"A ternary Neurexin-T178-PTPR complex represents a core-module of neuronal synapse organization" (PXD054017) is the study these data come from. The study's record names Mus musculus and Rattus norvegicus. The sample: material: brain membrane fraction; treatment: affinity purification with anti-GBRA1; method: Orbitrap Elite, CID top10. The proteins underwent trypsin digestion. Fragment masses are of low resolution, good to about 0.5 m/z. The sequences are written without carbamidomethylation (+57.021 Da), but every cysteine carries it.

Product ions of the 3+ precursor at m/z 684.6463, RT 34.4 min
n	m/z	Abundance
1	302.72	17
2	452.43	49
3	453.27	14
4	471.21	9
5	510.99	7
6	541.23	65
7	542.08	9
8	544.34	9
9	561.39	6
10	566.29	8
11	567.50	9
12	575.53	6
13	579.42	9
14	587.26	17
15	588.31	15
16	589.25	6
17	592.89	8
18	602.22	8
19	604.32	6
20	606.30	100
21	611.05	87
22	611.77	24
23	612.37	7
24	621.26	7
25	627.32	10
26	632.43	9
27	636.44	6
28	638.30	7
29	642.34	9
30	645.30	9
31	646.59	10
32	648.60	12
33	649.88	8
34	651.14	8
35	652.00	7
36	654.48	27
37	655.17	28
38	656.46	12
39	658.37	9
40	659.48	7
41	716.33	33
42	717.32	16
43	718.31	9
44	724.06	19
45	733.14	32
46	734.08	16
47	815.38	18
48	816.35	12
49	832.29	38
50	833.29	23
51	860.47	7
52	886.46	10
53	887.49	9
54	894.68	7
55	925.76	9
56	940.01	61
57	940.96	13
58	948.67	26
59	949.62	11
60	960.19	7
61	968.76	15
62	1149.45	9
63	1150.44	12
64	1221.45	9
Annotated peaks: 611.05 = y10++ or b11++; 541.23 = y13+++; 452.43 = y7++; 832.29 = y6 or b7; 733.14 = y12++ or y5; 948.67 = y15++; 815.38 = y6-NH3 or b7-NH3; 302.72 = y4++; 587.26 = y4-NH3; 886.46 = y7-NH3; 567.50 = y9++; 1149.45 = b10; 579.42 = y14+++; 566.29 = b10-H2O++; 510.99 = b9++; 604.32 = y4; 575.53 = b10++
Assignment: VGCDREDSTEAVECLRR
Assignment confidence: 99%
Modifications: only the fixed ones | Elemental formula: C79H134N28O32S2 | Mass error: +0.5 ppm | Backbone bonds with an ion: 7 of 16 | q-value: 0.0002